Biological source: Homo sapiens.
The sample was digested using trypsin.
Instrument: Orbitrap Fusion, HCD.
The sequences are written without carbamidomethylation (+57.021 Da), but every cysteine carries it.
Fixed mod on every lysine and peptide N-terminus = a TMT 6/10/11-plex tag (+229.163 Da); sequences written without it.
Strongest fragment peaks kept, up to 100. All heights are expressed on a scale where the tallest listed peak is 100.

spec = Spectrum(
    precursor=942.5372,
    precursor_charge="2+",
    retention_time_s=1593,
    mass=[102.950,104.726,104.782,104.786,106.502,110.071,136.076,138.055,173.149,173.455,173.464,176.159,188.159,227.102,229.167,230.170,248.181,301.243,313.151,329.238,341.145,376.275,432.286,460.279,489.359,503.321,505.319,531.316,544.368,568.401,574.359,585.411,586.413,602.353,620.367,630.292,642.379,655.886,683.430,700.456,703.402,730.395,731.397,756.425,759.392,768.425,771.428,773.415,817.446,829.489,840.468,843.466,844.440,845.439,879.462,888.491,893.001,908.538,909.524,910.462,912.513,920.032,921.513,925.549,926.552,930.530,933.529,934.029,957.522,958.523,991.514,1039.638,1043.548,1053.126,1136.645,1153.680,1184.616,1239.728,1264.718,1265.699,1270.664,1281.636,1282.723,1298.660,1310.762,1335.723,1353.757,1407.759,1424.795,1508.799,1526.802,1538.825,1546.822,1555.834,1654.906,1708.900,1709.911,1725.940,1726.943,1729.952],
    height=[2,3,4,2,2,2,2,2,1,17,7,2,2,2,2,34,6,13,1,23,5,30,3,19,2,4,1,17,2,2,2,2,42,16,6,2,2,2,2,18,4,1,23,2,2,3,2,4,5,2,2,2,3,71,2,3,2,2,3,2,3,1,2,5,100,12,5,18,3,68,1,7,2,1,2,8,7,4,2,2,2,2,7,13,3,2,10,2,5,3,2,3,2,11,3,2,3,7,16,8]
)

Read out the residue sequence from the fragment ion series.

Precursor m/z 942.5372, charge 2+, neutral mass 1883.060 Da.

y ladder, starting at 19.018 for water plus a proton, read from the C-terminus:
y1 376.275: +357.257 = K(+229.16)
y2 489.359: +113.084 = L/I
y3 586.413: +97.054 = P
y4 700.456: +114.043 = N
y6 926.552: +226.096 = a gap that could be E + P
y7 1039.638: +113.086 = L/I
y8 1153.680: +114.042 = N
y9 1282.723: +129.043 = E
y10 1353.757: +71.034 = A
y11 1424.795: +71.038 = A
y12 1555.834: +131.039 = M
Delta mass, final y ion to intact peptide (MH+): 328.23 = V with the terminal +229.16

Beginning at a proton (1.007), read the b ions from the N-terminus:
b1 329.238: +328.231 = V with the terminal +229.16
b2 460.279: +131.041 = M
b3 531.316: +71.037 = A
b4 602.353: +71.037 = A
b5 731.397: +129.044 = E
b6 845.439: +114.042 = N
b7 958.523: +113.084 = L/I
b9 1184.616: +226.093 = a gap that could be E + P
b10 1298.660: +114.044 = N
b12 1508.799: +210.139 = a gap that could be L/I + P
Final b -> MH+ less water: 357.26 = K(+229.16)

The steps fix VMAAENL<226.093>NPLK, where a mass stands for residues that they leave open. L is written for L/I.

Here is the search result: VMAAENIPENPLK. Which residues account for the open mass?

PE weighs 226.095, for the gap of 226.093.
The whole peptide comes to 1883.059 Da, against 1883.060 measured.

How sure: 0.99
Labelled peaks: 926.552 y6+ | 845.439 b6+ | 958.523 b7+ | 586.413 y3+ | 230.170 cleaved tag | 376.275 y1+ | 731.397 b5+ | 329.238 b1+ | 460.279 b2+ | 700.456 y4+ | 934.029 precursor-NH3++ | 531.316 b3+ | 602.353 b4+ | 301.243 a1+ | 1298.660 b10+ | 930.530 a7+ | 1555.834 y12+ | 1353.757 y10+ | 1153.680 y8+ | 1184.616 b9+ | 1039.638 y7+ | 1282.723 y9+ | 817.446 a6+ | 1424.795 y11+ | 341.145 int(PEN) | 933.529 precursor-H2O++ | 703.402 a5+ | 503.321 a3+ | 1508.799 b12+ | 909.524 y6-NH3+ | 432.286 a2+ | 1281.636 b10-NH3+ | 568.401 y3-H2O+ | 227.102 int(PE) | 574.359 a4+ | 908.538 y6-H2O+ | 683.430 y4-NH3+ | 1270.664 a10+ | 489.359 y2+ | 1265.699 y9-NH3+ | 1136.645 y8-NH3+ | 1264.718 y9-H2O+ | 1407.759 y11-NH3+